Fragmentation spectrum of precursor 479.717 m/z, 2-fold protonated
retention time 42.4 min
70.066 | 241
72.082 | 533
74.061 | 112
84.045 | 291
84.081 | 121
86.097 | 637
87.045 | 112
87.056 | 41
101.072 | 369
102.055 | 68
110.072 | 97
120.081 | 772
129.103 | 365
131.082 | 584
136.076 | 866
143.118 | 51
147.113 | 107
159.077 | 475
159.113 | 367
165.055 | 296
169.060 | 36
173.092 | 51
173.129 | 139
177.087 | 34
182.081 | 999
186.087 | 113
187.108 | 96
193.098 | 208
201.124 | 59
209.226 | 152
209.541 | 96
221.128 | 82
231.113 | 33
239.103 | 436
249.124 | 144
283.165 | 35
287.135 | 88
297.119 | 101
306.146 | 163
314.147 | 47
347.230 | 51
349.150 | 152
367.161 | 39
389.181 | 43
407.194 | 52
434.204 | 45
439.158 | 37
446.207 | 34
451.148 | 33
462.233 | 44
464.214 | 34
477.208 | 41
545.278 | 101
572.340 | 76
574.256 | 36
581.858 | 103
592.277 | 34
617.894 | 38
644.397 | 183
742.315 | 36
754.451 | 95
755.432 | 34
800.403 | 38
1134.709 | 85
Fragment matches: 182.081 is y1; 136.076 is imm. Y; 120.081 is imm. F; 131.082 is a2; 159.077 is b2; 239.103 is y2; 101.072 is imm. Q; 84.045 is imm. Q-NH3; 306.146 is b3; 349.150 is y3-H2O; 249.124 is internal-FT; 186.087 is internal-GQ; 74.061 is imm. T; 287.135 is internal-TGQ; 221.128 is internal-FT-CO; 407.194 is b4; 314.147 is internal-GQQ; 434.204 is internal-FTGQ; 389.181 is b4-H2O; 477.208 is y4-H2O; 367.161 is y3; 464.214 is b5; 446.207 is b5-H2O; 592.277 is b6; 231.113 is internal-FT-H2O
Assignment: SAFTGQQGY
Match probability: 99%
Modified residues: none
Molecular formula: C42H59N11O15
Calculated mass: 957.4192 Da
Matched intensity: 55%
Observed mass: 957.419 Da
Stretches of unproven order: S1-A2

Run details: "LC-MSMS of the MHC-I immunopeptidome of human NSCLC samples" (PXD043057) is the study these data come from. The sample was taken from Homo sapiens. Recorded for this sample: material: lung tumor tissue; clinical group: non-small cell lung carcinoma; extract: MHC class I immunoprecipitation (W6/32), eluted peptides. Proteolytic digestion was not part of the sample preparation. Spectrometer: orbitrap.